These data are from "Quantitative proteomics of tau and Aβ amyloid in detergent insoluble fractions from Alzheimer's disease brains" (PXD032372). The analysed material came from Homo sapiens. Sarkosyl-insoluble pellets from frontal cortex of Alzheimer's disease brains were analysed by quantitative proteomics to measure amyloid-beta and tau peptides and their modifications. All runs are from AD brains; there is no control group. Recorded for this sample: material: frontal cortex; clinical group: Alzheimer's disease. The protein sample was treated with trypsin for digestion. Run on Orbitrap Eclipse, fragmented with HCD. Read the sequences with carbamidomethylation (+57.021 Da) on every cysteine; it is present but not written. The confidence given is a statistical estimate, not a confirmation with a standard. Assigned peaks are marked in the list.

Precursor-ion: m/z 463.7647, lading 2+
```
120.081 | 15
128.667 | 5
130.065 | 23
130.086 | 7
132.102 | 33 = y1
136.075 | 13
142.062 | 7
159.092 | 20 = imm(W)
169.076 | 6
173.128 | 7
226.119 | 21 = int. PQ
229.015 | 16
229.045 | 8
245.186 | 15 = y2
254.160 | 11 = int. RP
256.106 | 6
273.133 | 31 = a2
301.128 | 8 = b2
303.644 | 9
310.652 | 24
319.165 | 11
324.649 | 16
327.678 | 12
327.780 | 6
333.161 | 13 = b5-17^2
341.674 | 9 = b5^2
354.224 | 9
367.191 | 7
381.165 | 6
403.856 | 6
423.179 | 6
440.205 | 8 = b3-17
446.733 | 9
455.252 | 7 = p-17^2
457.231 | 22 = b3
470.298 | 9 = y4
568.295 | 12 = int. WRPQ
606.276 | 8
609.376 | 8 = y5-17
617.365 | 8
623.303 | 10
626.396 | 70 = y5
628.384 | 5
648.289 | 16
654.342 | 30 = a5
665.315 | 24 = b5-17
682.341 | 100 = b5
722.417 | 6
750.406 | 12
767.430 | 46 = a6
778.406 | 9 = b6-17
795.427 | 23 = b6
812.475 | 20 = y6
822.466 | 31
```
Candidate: NWRPQLL
Match confidence: high
PTMs: none; Precursor mass error: +1.6 ppm; Share of listed intensity explained: 62%; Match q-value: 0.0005; Measured neutral mass: 925.515 Da; Order taken from the database: P4-Q5